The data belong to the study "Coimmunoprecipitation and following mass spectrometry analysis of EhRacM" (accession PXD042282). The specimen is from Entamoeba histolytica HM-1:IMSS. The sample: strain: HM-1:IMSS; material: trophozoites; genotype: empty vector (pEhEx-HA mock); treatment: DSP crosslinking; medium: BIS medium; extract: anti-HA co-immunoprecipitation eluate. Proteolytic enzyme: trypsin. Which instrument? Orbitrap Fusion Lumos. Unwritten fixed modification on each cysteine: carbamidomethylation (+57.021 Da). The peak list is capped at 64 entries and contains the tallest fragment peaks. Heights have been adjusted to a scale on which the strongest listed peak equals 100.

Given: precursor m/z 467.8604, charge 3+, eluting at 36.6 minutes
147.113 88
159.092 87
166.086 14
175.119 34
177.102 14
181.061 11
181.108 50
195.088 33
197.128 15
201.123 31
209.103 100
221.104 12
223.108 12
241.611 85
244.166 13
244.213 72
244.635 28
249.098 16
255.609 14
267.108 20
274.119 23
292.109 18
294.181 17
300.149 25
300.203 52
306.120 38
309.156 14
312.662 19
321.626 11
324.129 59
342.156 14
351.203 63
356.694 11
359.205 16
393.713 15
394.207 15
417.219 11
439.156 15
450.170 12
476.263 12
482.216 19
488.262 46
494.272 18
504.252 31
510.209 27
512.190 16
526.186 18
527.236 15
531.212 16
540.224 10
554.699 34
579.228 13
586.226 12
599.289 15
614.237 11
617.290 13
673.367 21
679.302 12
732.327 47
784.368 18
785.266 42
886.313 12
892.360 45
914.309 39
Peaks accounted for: 147.113 y_1 | 294.181 y_2 | 351.203 y_3 | 488.262 y_4 | 244.635 y_4(2+) | 309.156 y_5(2+) | 732.327 y_6 | 892.360 y_7 | 209.103 b_2 | 324.129 b_3 | 510.209 b_4 | 255.609 b_4(2+) | 785.266 b_6 | 914.309 b_7 | 526.186 b_8(2+) | 554.699 b_9(2+) | 599.289 y_5-H2O | 300.149 y_5-H2O(2+) | 531.212 y_8-NH3(2+) | 306.120 b_3-H2O | 181.108 a_2 | 482.216 a_4 | 886.313 a_7 | 195.088 int HG | 249.098 int EH-H2O | 267.108 int EH | 342.156 int HGF | 439.156 int DEHG | 159.092 immonium W
Hits:
  HADWCDEHGFK, probability 0.99
Modified residues: only the fixed ones
Elemental formula: C61H80N18O19S
Monoisotopic mass: 1400.5568 Da
Error: +1.8 ppm
Cleavages seen: 9 of 10
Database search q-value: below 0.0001
Observed mass: 1400.559 Da